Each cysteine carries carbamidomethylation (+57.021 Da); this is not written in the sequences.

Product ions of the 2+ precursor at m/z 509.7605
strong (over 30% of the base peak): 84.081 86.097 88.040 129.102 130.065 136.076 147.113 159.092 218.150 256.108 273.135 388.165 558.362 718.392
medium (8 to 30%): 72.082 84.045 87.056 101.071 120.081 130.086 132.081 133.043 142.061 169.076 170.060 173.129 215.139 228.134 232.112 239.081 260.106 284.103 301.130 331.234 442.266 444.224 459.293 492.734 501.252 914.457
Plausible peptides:
  NWCVQIAK	99%
PTMs: only the fixed ones
Formula: C45H71N13O12S
Order not shown by the fragments: N1-W2
Interpreted peaks: 147.113 -> y1; 218.150 -> y2; 331.234 -> y3; 459.293 -> y4; 558.362 -> y5; 718.392 -> y6; 301.130 -> b2; 129.102 -> y1-H2O; 130.086 -> y1-NH3; 442.266 -> y4-NH3; 444.224 -> y7-NH3(2+); 284.103 -> b2-NH3; 87.056 -> a1; 273.135 -> a2; 501.252 -> parent-NH3(2+); 228.134 -> internal VQ; 232.112 -> internal CV-CO; 260.106 -> internal CV; 388.165 -> internal CVQ; 72.082 -> imm V; 84.045 -> imm Q-NH3; 84.081 -> imm K-NH3; 86.097 -> imm L/I; 101.071 -> imm Q; 133.043 -> imm C(cam); 159.092 -> imm W

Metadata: Sample species: Homo sapiens. Experimental condition: material: cells; treatment: EGF; extract: EGFR immunoprecipitate; method: AP-MS, Q Exactive. Ion dissociation was performed by HCD.